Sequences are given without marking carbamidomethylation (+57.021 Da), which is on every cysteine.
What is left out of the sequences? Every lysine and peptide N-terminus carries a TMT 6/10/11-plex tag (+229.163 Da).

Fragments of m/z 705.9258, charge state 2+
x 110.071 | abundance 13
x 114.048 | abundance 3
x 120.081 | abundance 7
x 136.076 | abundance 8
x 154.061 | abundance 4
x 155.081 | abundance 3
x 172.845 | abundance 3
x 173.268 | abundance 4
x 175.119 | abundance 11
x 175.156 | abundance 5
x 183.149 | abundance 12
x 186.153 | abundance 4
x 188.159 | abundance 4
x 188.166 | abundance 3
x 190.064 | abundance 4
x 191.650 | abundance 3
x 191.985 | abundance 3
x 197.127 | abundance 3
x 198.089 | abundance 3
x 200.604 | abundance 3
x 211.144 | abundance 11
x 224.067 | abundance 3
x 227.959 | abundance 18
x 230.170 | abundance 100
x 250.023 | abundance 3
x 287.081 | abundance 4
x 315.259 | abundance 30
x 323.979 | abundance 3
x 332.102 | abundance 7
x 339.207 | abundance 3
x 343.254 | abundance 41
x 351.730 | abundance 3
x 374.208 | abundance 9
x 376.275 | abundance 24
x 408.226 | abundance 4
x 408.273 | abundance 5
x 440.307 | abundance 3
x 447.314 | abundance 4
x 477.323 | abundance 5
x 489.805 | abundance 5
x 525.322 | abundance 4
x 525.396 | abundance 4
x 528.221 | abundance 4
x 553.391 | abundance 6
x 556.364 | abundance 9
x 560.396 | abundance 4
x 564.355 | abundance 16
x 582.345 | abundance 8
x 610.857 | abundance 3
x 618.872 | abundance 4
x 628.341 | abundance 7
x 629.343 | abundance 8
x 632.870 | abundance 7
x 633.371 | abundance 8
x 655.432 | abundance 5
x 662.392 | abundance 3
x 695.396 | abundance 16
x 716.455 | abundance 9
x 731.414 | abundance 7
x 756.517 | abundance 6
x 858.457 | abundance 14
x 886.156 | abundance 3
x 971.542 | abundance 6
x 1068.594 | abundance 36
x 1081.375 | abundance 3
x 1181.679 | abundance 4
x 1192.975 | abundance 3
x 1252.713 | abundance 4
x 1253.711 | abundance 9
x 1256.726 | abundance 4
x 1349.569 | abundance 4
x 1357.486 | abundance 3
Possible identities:
1. LPLYMSTK, almost certain, 99%
Cleavages seen: 7 of 7 | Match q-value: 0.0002 | Measured neutral mass: 1409.837 Da
Peak labels:
m/z 136.08: imm. Y
m/z 230.17: tag ion
m/z 315.26: a1
m/z 343.25: b1
m/z 374.21: internal-PLY
m/z 376.28: y1
m/z 440.31: b2
m/z 477.32: y2
m/z 525.40: a3
m/z 553.39: b3
m/z 564.36: y3
m/z 695.40: y4
m/z 716.46: b4
m/z 858.46: y5
m/z 971.54: y6
m/z 1068.59: y7

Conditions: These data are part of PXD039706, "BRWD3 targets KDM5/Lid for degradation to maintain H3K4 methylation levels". Sampled organism(s): Drosophila melanogaster. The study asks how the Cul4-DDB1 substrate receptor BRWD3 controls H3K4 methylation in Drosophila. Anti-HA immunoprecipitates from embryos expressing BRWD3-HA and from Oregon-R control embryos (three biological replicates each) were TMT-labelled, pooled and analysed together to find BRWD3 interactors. Sample conditions: material: embryos; time: 18-24 h after egg laying; extract: anti-HA immunoprecipitation; mixed conditions: BRWD3-HA IP and Oregon-R control IP, 3 replicates each. Digestion protease: trypsin. Mass spectrometer Orbitrap Fusion, fragmentation HCD.